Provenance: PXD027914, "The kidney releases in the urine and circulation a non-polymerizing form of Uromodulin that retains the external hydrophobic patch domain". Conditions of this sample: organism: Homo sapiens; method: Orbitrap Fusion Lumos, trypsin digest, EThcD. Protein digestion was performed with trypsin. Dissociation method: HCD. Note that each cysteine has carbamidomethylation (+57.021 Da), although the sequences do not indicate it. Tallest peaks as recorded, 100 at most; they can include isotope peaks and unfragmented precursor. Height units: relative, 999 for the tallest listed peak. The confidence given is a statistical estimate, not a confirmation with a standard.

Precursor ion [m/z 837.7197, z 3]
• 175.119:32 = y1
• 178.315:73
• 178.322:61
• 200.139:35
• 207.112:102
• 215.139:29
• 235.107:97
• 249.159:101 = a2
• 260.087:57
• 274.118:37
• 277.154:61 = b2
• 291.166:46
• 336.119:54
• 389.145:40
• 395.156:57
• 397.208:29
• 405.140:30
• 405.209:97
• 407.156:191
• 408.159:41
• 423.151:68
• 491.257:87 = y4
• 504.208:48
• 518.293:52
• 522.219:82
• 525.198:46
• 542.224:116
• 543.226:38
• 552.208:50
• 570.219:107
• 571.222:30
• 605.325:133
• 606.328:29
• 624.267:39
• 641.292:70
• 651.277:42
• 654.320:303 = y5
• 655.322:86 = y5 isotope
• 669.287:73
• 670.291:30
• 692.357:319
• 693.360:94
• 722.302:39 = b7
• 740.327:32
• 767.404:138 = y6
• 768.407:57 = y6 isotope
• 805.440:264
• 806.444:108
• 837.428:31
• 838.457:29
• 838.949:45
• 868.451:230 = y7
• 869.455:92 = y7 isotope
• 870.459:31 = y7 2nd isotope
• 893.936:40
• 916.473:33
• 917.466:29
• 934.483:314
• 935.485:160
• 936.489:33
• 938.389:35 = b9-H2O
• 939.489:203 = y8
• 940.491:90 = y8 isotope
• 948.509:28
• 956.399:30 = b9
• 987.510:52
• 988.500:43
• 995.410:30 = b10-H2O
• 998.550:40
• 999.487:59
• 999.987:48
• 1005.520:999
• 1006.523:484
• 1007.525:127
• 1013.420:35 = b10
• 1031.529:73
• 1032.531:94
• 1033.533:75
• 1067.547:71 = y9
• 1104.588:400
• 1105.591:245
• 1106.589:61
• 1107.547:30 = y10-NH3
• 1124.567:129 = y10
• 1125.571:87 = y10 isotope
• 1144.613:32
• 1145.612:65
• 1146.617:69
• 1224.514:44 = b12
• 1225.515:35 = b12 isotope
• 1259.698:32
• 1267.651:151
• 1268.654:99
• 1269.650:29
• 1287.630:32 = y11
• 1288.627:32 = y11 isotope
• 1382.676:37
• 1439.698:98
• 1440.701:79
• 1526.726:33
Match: YLTGGDDSFGPNYGQATIYTNTR [99%]
Error: +0.9 ppm; Backbone bonds with an ion: 13 of 22; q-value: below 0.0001; Precursor neutral mass: 2510.137 Da; Order not shown by the fragments: Y1-L2, T3-D7, S8-F9, P11-N12, T20-T22
Likely co-fragmented peptide: FSGDYVAELSSLNGSK, charge 2, m/z 837.41; its peaks: 235.107 = b2 | 291.166 = y3 | 405.209 = y4 | 407.156 = b4 | 518.293 = y5 | 570.219 = b5 | 605.325 = y6 | 669.287 = b6 | 692.357 = y7 | 740.327 = b7 | 805.440 = y8 | 934.483 = y9 | 1005.520 = y10 | 1104.588 = y11 | 1267.651 = y12 | 1382.676 = y13 | 1439.698 = y14 | 1526.726 = y15